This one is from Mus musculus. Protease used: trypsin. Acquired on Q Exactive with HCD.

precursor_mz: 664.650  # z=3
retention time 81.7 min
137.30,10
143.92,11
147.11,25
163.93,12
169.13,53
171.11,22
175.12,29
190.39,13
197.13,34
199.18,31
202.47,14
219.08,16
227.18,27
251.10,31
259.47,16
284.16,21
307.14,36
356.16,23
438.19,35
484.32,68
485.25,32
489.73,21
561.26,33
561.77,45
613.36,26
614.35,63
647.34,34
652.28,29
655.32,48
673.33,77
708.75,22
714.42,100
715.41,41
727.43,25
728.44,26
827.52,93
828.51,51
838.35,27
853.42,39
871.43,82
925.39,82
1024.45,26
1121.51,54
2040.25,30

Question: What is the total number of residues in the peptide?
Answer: 17 amino acid residues.

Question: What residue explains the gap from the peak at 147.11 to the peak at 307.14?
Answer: Subtraction gives 160.03, which matches the residue mass of cysteine (C) with carbamidomethylation (160.03).

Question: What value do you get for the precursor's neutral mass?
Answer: 1990.928 Da; that is (m/z − 1.00728) times 3.

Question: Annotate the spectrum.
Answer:
147.11	y1 +K
307.14	y2 +C[Carbamidomethyl]
438.19	y3 +M
652.28	y5 +DV
838.35	y6 +W
925.39	y7 +S
1024.45	y8 +V
1121.51	y9 +P
561.26	y9 2+
485.25	b4
673.33	b6 +TS
871.43	b8 +PT
655.32	b6-H2O
853.42	b8-H2O
284.16	internal PVS

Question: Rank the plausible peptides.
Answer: NRVDTSPTPVSWDVMC[Carbamidomethyl]K
Conf.: 0.99

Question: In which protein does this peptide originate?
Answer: NADH dehydrogenase [ubiquinone] 1 beta subcomplex subunit 8, mitochondrial (Ndufb8, Q9D6J5), residues 115 to 131; number of other genes with the same peptide: 1.

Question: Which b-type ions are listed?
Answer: b4, b6 and b8.